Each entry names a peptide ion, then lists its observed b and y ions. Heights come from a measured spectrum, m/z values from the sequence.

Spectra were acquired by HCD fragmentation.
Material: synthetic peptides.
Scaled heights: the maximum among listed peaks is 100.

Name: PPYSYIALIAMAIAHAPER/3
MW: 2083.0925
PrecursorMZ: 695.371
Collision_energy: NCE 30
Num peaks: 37
175.119 22 y1
305.159 43 y5++
340.677 22 y6++
358.176 10 b3
397.219 10 y7++
401.214 40 y3
432.738 12 y8++
445.208 5 b4
472.251 58 y4
498.258 18 y9++
533.777 12 y10++
590.319 10 y11++
608.271 12 b5
609.310 100 y5
680.347 95 y6
682.379 12 y13++
721.356 20 b6
738.921 2 y14++
792.393 45 b7
793.432 70 y7
806.931 8 b15++
820.453 5 y15++
842.450 8 b16++
863.969 15 y16++
864.469 73 y8
905.477 75 b8
945.501 5 y17++
955.498 2 b18++
994.027 8 y18++
995.509 43 y9
1018.561 25 b9
1066.546 45 y10
1089.598 38 b10
1179.630 18 y11
1220.638 8 b11
1291.676 8 b12
1363.751 8 y13

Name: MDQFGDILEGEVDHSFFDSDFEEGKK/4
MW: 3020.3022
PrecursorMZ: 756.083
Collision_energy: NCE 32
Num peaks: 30
147.113 28 y1
247.075 33 b2
332.229 19 y3
369.195 7 y6++
375.133 58 b3
461.272 21 y4
470.225 7 y8++
522.202 11 b4
527.738 9 y9++
590.314 22 y5
694.250 23 b6
737.383 42 y6
738.999 17 y19+++
786.852 33 y13++
807.334 26 b7
844.365 17 y14++
852.410 19 y7
893.900 23 y15++
920.418 16 b8
939.442 36 y8
958.421 12 y16++
986.932 100 y17++
1051.453 94 y18++
1054.469 22 y9
1107.995 72 y19++
1201.537 21 y10
1250.561 23 y22++
1324.095 9 y23++
1348.606 19 y11
1435.638 19 y12

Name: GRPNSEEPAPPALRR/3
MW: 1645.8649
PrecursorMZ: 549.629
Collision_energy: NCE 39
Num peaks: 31
175.119 45 y1
214.130 18 b2
256.632 2 b5++
258.174 1 y4++
306.701 37 y5++
321.154 5 b6++
331.220 2 y2
355.227 100 y6++
385.675 10 b7++
390.746 6 y7++
425.226 7 b4
434.201 7 b8++
439.272 34 y8++
444.304 2 y3
469.720 2 b9++
503.793 7 y9++
512.258 14 b5
515.341 7 y4
568.315 2 y10++
611.831 6 y11++
612.394 49 y5
641.300 43 b6
668.852 7 y12++
709.447 36 y6
717.378 19 y13++
736.884 3 b14++
770.343 96 b7
780.484 6 y7
867.396 3 b8
877.537 7 y8
938.433 33 b9

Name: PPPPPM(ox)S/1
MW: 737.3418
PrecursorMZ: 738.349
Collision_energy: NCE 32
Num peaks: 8
195.113 15 b2
253.085 3 y2
292.166 3 b3
350.138 27 y3
389.218 2 b4
447.191 69 y4
544.244 100 y5
641.296 40 y6